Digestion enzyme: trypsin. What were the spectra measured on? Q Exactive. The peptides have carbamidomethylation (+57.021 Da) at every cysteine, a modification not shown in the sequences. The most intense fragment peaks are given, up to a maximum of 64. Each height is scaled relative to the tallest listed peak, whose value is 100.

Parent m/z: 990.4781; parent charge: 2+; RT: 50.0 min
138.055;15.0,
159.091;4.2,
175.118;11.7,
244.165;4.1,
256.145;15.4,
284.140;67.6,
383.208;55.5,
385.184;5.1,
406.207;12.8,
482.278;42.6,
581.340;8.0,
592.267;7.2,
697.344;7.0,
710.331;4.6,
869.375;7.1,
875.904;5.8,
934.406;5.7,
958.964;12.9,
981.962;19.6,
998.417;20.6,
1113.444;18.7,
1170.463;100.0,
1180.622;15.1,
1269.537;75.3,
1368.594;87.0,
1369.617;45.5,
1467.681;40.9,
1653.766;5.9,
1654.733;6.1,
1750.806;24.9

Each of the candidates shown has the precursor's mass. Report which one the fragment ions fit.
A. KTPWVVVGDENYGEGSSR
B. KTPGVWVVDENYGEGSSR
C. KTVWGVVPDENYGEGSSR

A - KTPWVVVGDENYGEGSSR. The b and y ion matches total 13 for A, 9 for B and 8 for C.

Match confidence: 99%
Annotated peaks: 159.091 immonium W | 175.118 y1 | 256.145 internal-PW-CO | 284.140 internal-PW | 383.208 internal-PWV | 385.184 internal-TPW | 406.207 y4 | 482.278 internal-PWVV | 581.340 internal-PWVVV | 592.267 y6 | 869.375 y8 | 875.904 y16^2 | 981.962 precursor-NH3^2 | 998.417 y9 | 1113.444 y10 | 1170.463 y11 | 1269.537 y12 | 1368.594 y13 | 1467.681 y14 | 1653.766 y15 | 1750.806 y16